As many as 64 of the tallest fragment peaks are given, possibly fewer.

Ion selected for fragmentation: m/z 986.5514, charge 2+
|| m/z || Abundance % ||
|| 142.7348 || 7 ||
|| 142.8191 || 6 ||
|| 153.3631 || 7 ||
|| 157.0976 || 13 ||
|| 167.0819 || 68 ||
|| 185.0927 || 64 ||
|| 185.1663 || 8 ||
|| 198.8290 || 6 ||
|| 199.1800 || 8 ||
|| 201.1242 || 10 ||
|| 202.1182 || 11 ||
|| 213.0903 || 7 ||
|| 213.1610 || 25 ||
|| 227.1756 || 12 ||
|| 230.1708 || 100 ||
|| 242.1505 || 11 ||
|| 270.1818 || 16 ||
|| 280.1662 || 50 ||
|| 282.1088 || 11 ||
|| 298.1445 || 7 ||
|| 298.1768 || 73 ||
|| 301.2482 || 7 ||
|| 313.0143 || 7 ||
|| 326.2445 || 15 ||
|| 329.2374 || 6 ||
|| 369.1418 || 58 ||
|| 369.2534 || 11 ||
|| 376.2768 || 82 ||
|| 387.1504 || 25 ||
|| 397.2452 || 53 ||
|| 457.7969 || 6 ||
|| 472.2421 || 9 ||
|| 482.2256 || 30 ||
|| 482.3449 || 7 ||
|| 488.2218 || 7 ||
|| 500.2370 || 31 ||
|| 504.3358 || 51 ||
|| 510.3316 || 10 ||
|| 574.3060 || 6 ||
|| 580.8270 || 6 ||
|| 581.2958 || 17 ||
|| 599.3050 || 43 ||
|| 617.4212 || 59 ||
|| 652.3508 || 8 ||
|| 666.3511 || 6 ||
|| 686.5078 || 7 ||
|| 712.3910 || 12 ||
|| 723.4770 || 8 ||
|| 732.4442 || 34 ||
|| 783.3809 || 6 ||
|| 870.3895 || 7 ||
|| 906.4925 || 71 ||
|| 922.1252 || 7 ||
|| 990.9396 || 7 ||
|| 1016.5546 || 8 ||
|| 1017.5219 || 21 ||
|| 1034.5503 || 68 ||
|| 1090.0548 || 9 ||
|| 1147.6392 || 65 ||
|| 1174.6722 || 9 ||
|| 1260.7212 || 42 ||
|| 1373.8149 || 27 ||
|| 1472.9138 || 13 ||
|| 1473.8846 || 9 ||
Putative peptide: SDPSIVLLLQC[Propionamide]DIQK[TMT6plex], probability 0.98
PTMs: propionamide on C11 and a TMT 6/10/11-plex tag on K15 | Formula: C84[13C]4H151N20[15N]O27S | Precursor error: -1.6 ppm | Explained intensity: 84% | Backbone bonds with an ion: 11 of 14 | Observed mass: 1971.088 Da
Labelled peaks:
157.0976 → int. PS-CO
167.0819 → int. PS-H2O
185.0927 → int. PS
185.1663 → int. IV-CO
199.1800 → int. LL-CO
201.1242 → int. SI
213.1610 → int. IV
227.1756 → int. LL
230.1708 → cleaved tag
242.1505 → int. LQ
280.1662 → int. PSI-H2O
282.1088 → b_3-H2O+
298.1768 → int. PSI
326.2445 → int. IVL
369.1418 → b_4-H2O+
376.2768 → y_1+
387.1504 → b_4+
397.2452 → int. PSIV
472.2421 → a_5+
482.2256 → b_5-H2O+
500.2370 → b_5+
504.3358 → y_2+
510.3316 → int. PSIVL
581.2958 → b_6-H2O+
599.3050 → b_6+
617.4212 → y_3+
712.3910 → b_7+
732.4442 → y_4+
906.4925 → y_5+
1017.5219 → y_6-NH3+
1034.5503 → y_6+
1147.6392 → y_7+
1260.7212 → y_8+
1373.8149 → y_9+

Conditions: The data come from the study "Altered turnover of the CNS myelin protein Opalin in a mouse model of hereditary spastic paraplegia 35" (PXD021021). organism=Mus musculus. Sample conditions: material: brain myelin; mixed conditions: wild type and FA2H knockout at 6, 13 and 17 months. Digest: trypsin. The instrument used was LTQ Orbitrap Velos. Fragment peaks have been charge-reduced to 1+ wherever their charge could be determined.